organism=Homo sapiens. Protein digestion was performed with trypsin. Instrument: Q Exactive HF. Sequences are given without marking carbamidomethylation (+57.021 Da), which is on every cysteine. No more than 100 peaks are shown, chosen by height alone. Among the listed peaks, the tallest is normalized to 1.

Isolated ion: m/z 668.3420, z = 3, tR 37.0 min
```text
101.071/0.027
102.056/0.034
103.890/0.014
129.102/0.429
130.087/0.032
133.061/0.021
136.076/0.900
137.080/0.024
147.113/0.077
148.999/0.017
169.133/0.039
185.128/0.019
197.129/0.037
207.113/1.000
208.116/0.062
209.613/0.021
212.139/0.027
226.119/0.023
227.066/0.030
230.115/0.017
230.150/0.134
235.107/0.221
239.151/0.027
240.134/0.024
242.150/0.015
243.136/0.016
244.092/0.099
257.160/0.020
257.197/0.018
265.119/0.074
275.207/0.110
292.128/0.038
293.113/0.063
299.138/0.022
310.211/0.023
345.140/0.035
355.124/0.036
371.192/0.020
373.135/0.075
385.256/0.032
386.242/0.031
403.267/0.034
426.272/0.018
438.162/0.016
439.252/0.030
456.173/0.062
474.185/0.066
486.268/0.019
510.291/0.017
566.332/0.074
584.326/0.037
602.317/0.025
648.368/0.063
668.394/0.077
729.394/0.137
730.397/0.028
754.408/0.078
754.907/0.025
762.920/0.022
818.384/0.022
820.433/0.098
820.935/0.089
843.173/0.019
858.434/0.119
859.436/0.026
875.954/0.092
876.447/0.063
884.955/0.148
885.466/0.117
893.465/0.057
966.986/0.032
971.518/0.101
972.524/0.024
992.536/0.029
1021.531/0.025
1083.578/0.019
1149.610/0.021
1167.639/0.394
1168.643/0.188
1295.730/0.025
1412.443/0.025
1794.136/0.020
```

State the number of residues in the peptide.
A total of 16 residues.

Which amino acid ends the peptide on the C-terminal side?
Lysine, written K.

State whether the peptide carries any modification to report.
No, none.

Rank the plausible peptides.
AYEDQTKPVLEYYQKK
Confidence: 99%
Other possibilities: nothing close

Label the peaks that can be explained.
101.071 = Imm-Q; 102.056 = Imm-E; 129.102 = y1-H2O; 130.087 = y1-NH3; 136.076 = Imm-Y; 137.080 = Imm-Y 13C; 147.113 = y1; 169.133 = internal-PV-CO; 197.129 = internal-PV; 207.113 = a2; 208.116 = a2 13C; 212.139 = internal-TK-H2O; 230.115 = internal-QT; 230.150 = internal-TK; 235.107 = b2; 244.092 = internal-DQ; 257.160 = internal-QK; 257.197 = y2-H2O; 265.119 = internal-YE-CO; 275.207 = y2; 292.128 = internal-YQ; 293.113 = internal-YE; 310.211 = internal-PVL; 345.140 = internal-DQT; 355.124 = internal-EDQ-H2O; 373.135 = internal-EDQ; 385.256 = y3-H2O; 386.242 = y3-NH3; 403.267 = y3; 426.272 = internal-TKPV; 438.162 = internal-EYY-H2O; 439.252 = internal-PVLE; 456.173 = internal-EYY; 474.185 = internal-EDQT; 486.268 = y7²⁺; 566.332 = y4; 584.326 = y9²⁺; 602.317 = internal-PVLEY; 648.368 = y10²⁺; 729.394 = y5; 730.397 = y5 13C; 754.408 = y12-NH3²⁺; 754.907 = y12-NH3²⁺ 13C; 762.920 = y12²⁺; 818.384 = b7-H2O; 820.433 = y13²⁺; 820.935 = y13²⁺ 13C; 858.434 = y6; 859.436 = y6 13C; 875.954 = y14-H2O²⁺; 884.955 = y14²⁺; 971.518 = y7; 972.524 = y7 13C; 1149.610 = y9-H2O; 1167.639 = y9; 1168.643 = y9 13C; 1295.730 = y10

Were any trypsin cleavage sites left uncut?
1, on the C-terminal side of K15.

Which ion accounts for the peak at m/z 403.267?
At m/z 403.267: y3, corresponding to the last 3 residues (QKK), charge 1+.

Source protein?
GTP:AMP phosphotransferase AK3, mitochondrial (AK3, Q9UIJ7), residues 175 to 190.

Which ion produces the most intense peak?
m/z 207.113 is a2: the first 2 residues (AY), charge 1+, minus CO.